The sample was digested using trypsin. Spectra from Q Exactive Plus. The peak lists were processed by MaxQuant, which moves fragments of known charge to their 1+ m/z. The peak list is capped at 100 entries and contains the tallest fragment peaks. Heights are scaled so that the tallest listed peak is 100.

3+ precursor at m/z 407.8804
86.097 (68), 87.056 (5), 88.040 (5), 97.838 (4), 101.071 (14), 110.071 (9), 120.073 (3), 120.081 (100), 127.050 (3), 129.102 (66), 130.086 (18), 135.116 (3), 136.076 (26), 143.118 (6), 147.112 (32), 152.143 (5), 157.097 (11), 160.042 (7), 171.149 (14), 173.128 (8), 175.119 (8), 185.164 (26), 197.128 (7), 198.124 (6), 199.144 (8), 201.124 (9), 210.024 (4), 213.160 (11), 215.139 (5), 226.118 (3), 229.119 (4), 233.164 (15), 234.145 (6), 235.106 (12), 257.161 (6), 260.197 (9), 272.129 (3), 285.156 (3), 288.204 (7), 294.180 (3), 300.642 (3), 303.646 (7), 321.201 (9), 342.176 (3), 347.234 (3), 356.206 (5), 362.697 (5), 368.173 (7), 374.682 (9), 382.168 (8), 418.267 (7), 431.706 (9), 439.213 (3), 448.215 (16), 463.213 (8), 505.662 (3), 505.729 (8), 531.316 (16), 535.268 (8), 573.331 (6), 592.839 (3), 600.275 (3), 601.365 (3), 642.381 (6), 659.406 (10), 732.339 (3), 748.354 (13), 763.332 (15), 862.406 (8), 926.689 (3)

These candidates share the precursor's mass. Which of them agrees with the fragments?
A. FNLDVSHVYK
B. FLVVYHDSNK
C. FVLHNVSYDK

Pick B, FLVVYHDSNK. Number of matched b and y ions: 1 for A, 8 for B and 3 for C.

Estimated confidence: 0.99
Fragment matches: F immonium at 120.081, L/I immonium at 86.097, y1-H2O at 129.102, y1 at 147.112, Y immonium at 136.076, int LV-CO at 185.164, y1-NH3 at 130.086, y6 at 763.332, a2 at 233.164, int VV-CO at 171.149, int LV at 213.160, y7^2+ at 431.706, H immonium at 110.071, int VV at 199.144, y6^2+ at 382.168, y7 at 862.406, y4 at 463.213, D immonium at 88.040, N immonium at 87.056, y5^2+ at 300.642, y5 at 600.275